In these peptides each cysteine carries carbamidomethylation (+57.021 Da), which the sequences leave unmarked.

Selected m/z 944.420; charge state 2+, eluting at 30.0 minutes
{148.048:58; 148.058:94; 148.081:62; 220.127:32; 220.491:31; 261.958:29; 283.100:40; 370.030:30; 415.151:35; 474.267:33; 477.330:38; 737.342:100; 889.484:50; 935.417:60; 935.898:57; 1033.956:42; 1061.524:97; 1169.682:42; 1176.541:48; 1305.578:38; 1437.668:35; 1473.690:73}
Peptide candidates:
- EGNNPAEN(+0.98)GDAKTDQAQK [highly likely, 90%]
PTMs: deamidation on N8
Elemental formula: C74H118N24O34
Calculated monoisotopic mass: 1886.8242 Da
Intensity explained: 56%
Cleavages seen: 6 of 17
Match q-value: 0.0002
Observed mass: 1886.825 Da
Residues whose order the peaks leave open: E1-N4, P5-A6, G9-D10, A11-D14, Q15-K18
Identified fragments: b3-H2O (283.100); b4 (415.151); y4 (474.267); y14(2+) (737.342); y8 (889.484); precursor-H2O(2+) (935.417); precursor-NH3(2+) (935.898); y10 (1061.524); y11 (1176.541); y12 (1305.578); y14 (1473.690)

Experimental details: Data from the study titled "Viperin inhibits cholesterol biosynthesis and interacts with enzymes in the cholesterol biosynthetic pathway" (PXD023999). The sample was taken from Homo sapiens. Experimental condition: strain: HEK293T; material: cells; genotype: 3x-FLAG-viperin overexpression; treatment: anti-FLAG pull-down; extract: anti-FLAG immunoprecipitation. The sample was digested using trypsin. Spectra were recorded on Orbitrap Fusion using HCD fragmentation.